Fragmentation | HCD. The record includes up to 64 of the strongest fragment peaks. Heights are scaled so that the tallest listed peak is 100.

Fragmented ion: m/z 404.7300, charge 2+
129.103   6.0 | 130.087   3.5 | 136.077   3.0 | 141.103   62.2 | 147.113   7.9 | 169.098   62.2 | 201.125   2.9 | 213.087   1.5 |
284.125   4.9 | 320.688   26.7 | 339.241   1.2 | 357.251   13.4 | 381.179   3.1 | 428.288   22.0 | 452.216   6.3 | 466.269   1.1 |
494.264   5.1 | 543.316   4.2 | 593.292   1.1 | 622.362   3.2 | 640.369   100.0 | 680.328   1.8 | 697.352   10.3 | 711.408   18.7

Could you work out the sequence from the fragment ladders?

The precursor is at m/z 404.7300, its charge is 2+, and its neutral mass is 807.445 Da.

The y series goes from the C-terminus, and its starting value is water plus a proton (19.018):
y1 147.113: +128.095 = K
y3 357.251: +210.138 = maybe L/I + P; order not shown
y4 428.288: +71.037 = A
y5 543.316: +115.028 = D
y6 640.369: +97.053 = P
y7 711.408: +71.039 = A
Step from the last y ion to MH+: 97.04 = P

From a start of one proton (1.007), the b ions read from the N-terminal end:
b2 169.098: +168.091 = maybe A + P; order not shown
b4 381.179: +212.081 = maybe D + P; order not shown
b5 452.216: +71.037 = A
Last b ion to MH+ minus water: 338.23 = a gap of unknown composition

Partial sequence: PAPDA{210.138}K.

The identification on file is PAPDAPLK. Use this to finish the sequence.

Gap 210.138 -> PL (210.137)
Whole peptide: calculated 807.449 Da, measured 807.445.

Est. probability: 90%
Ion assignments: 147.113 is y1, 357.251 is y3, 428.288 is y4, 543.316 is y5, 640.369 is y6, 320.688 is y6(2+), 711.408 is y7, 169.098 is b2, 381.179 is b4, 452.216 is b5, 129.103 is y1-18, 130.087 is y1-17, 339.241 is y3-18, 622.362 is y6-18, 141.103 is a2, 213.087 is internal PD, 284.125 is internal APD, 494.264 is internal PDAPL